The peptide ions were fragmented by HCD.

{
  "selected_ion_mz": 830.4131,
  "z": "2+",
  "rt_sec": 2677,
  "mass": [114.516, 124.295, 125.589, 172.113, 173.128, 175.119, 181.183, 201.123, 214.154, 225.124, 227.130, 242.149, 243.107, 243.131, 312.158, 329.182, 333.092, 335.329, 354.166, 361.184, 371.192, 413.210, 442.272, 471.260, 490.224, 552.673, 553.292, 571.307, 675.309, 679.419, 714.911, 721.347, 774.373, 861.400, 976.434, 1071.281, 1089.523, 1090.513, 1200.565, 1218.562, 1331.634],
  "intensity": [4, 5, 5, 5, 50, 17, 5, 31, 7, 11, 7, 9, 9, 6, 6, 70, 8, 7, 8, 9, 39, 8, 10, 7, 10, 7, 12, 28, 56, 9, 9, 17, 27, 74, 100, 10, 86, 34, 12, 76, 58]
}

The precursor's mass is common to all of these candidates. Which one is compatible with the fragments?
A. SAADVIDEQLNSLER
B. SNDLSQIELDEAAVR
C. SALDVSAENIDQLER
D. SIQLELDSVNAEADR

Candidate D.

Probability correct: 99%
Peak identities: 173.128: a2 | 175.119: y1 | 201.123: b2 | 214.154: int IQ-CO | 242.149: int IQ | 312.158: b3-NH3 | 329.182: b3 | 361.184: y3 | 371.192: int QLE | 442.272: b4 | 490.224: y4 | 553.292: b5-H2O | 571.307: b5 | 675.309: y6 | 721.347: y13-H2O++ | 774.373: y7 | 861.400: y8 | 976.434: y9 | 1089.523: y10 | 1200.565: y11-H2O | 1218.562: y11 | 1331.634: y12